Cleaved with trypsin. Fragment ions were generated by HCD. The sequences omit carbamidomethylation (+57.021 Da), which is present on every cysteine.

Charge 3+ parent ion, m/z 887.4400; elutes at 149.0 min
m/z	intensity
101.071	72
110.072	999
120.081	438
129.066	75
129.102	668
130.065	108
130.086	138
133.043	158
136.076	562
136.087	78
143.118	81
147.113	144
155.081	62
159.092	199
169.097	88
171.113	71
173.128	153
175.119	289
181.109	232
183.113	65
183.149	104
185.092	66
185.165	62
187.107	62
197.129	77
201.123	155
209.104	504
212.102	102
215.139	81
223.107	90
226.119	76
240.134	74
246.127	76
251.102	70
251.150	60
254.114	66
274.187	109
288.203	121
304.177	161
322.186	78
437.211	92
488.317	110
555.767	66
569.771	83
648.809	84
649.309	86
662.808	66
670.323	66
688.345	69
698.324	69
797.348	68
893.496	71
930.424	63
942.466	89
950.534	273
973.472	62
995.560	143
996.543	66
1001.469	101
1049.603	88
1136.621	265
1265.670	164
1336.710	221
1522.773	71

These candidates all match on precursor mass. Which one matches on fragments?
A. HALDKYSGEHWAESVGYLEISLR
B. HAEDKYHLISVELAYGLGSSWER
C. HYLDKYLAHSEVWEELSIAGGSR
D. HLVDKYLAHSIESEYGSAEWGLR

Answer: A (HALDKYSGEHWAESVGYLEISLR). b and y ions matched in the spectrum: 17 for A, 2 for B, 1 for C and 3 for D.

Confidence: very strong, 99%
Peak identities:
* 110.07 = imm. H
* 136.08 = imm. Y
* 159.09 = imm. W
* 169.10 = internal SV-H2O
* 173.13 = internal IS-CO
* 175.12 = y1
* 181.11 = a2
* 183.11 = internal IS-H2O
* 187.11 = internal SV
* 201.12 = internal IS
* 209.10 = b2
* 223.11 = internal YS-CO
* 251.10 = internal YS
* 288.20 = y2
* 304.18 = b3-H2O
* 322.19 = b3
* 437.21 = b4
* 488.32 = y4
* 569.77 = b10^2
* 662.81 = b11^2
* 698.32 = b12^2
* 797.35 = b14-H2O^2
* 893.50 = y7
* 950.53 = y8
* 973.47 = a9
* 1001.47 = b9
* 1049.60 = y9
* 1136.62 = y10
* 1265.67 = y11
* 1336.71 = y12
* 1522.77 = y13